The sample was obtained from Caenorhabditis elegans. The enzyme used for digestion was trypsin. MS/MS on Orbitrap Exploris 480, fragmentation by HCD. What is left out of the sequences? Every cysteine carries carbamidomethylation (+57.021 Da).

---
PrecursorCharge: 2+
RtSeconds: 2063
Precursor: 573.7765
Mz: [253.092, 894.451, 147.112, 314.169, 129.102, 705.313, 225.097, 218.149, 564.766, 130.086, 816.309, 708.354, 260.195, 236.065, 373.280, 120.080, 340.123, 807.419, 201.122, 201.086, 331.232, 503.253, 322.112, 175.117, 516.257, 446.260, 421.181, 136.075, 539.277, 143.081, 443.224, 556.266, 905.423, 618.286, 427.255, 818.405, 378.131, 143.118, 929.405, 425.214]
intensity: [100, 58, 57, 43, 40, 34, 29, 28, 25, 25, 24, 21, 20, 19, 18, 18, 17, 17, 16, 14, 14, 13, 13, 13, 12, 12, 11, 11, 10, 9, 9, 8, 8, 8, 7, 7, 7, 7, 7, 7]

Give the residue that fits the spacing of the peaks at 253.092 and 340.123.
The residue matching the gap of 87.031 is serine (S), residue mass 87.032.

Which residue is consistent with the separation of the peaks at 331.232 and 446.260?
The peaks are 115.028 apart, matching aspartate (D) with residue mass 115.027.

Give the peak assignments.
mz,ion
147.112,y1 +K
218.149,y2 +A
331.232,y3 +L
446.260,y4 +D
708.354,y6 +FD
807.419,y7 +V
894.451,y8 +S
516.257,y9(2+) +H
253.092,b2 +DH
340.123,b3 +S
816.309,b7
129.102,y1-H2O
130.086,y1-NH3
201.122,y2-NH3
322.112,b3-H2O
421.181,b4-H2O
225.097,a2
564.766,parent-H2O(2+)
378.131,int(FDD)
120.080,imm. F

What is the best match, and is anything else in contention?
DHSVFDDLAK
Estimated confidence: 99%